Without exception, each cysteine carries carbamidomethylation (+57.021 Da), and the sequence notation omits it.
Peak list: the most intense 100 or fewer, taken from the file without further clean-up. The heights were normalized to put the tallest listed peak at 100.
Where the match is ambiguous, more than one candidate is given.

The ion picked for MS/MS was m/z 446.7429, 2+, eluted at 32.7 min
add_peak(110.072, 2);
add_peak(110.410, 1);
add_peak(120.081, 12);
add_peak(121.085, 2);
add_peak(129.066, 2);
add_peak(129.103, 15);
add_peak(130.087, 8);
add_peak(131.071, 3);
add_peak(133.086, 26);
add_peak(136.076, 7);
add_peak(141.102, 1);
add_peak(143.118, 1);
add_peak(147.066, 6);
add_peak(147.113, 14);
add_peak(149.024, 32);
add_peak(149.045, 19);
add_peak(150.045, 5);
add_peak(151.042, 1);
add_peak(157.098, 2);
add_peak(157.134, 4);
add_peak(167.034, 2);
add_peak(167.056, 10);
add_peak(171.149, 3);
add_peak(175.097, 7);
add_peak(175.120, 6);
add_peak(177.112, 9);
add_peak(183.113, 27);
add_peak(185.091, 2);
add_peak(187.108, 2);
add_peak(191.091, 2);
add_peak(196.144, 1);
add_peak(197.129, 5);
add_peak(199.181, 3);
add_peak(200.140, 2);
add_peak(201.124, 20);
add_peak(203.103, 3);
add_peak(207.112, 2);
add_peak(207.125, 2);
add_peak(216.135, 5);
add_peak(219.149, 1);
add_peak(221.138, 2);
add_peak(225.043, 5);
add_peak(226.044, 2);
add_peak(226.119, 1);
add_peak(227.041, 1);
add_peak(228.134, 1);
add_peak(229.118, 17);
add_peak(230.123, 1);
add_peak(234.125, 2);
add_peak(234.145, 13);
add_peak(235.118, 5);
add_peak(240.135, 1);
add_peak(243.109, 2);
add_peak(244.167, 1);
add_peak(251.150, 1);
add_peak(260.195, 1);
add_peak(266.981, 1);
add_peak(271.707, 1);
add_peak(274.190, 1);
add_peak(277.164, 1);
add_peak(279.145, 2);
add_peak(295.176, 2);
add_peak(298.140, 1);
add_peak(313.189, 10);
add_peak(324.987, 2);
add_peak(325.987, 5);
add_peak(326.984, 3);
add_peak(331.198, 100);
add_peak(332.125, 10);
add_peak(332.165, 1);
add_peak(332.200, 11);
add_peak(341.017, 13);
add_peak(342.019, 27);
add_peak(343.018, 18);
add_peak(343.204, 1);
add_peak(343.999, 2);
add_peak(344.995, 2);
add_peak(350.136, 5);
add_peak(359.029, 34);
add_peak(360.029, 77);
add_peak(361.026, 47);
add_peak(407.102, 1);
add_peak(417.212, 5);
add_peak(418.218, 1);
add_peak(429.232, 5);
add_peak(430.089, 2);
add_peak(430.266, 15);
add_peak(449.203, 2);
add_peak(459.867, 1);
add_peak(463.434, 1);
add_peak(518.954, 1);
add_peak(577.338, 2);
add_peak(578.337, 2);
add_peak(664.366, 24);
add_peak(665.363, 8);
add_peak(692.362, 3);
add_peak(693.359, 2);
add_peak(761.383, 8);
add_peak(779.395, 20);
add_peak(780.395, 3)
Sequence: IDSFVPSK
Confidence: 99%
PTMs: none
Calculated monoisotopic mass: 891.4702 Da
Precursor mass error: +1.2 ppm
Explained intensity: 39%
Protein match: Dihydrolipoyllysine-residue acetyltransferase component of pyruvate dehydrogenase complex, mitochondrial (DLAT, P10515)
Observed mass: 891.471 Da
Order taken from the database: none
What each peak is: 120.081 F immonium, 121.085 F immonium isotope, 129.103 y1-H2O, 130.087 y1-NH3, 147.113 y1, 201.124 a2, 207.125 y4-NH3^2, 216.135 y2-H2O, 229.118 b2, 230.123 b2 isotope, 234.145 y2, 298.140 b3-H2O, 313.189 y3-H2O, 331.198 y3, 332.125 internal DSF-H2O, 332.200 y3 isotope, 350.136 internal DSF, 430.266 y4, 449.203 internal DSFV, 577.338 y5, 664.366 y6, 761.383 y7-H2O, 779.395 y7, 780.395 y7 isotope

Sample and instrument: Biological source: Homo sapiens. Fragmented using HCD.